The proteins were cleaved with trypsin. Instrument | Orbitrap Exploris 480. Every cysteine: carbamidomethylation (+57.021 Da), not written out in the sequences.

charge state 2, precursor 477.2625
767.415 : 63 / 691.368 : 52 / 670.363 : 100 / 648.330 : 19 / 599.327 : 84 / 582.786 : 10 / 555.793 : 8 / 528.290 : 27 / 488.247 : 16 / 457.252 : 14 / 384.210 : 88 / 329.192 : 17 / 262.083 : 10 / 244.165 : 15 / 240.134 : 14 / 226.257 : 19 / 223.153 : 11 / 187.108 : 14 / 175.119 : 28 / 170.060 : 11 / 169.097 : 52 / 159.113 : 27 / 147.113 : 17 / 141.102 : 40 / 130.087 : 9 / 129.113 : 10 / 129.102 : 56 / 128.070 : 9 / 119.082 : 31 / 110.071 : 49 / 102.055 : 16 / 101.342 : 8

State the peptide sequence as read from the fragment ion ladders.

Since the precursor at m/z 477.2625 has charge 2+, its neutral mass is 952.510 Da.

Start at 19.018 (water plus a proton) and follow the y series from the C-terminus:
y1 175.119: +156.101 = R
y3 329.192: +154.073 = perhaps G + P (order unknown)
y4 457.252: +128.060 = Q
y5 528.290: +71.038 = A
y6 599.327: +71.037 = A
y7 670.363: +71.036 = A
y8 767.415: +97.052 = P
Last y ion to whole peptide (MH+): 186.10 = perhaps S + V (order unknown)

Together the steps give <186.10>PAAAQ<154.073>R, with each open stretch written as its mass.

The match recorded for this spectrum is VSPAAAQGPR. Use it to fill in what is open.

VS accounts for the 186.10 gap (calc. 186.100).
GP accounts for the 154.073 gap (calc. 154.074).
The peptide's calculated mass is 952.509 Da.

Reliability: almost certain
Assigned peaks:
ion	m/z
R immonium	129.113
a(2)	159.113
b(2)-H2O	169.097
y(1)	175.119
b(2)	187.108
int PAA	240.134
y(3)	329.192
y(8)^2	384.210
y(4)	457.252
y(5)	528.290
y(6)	599.327
y(7)	670.363
y(8)	767.415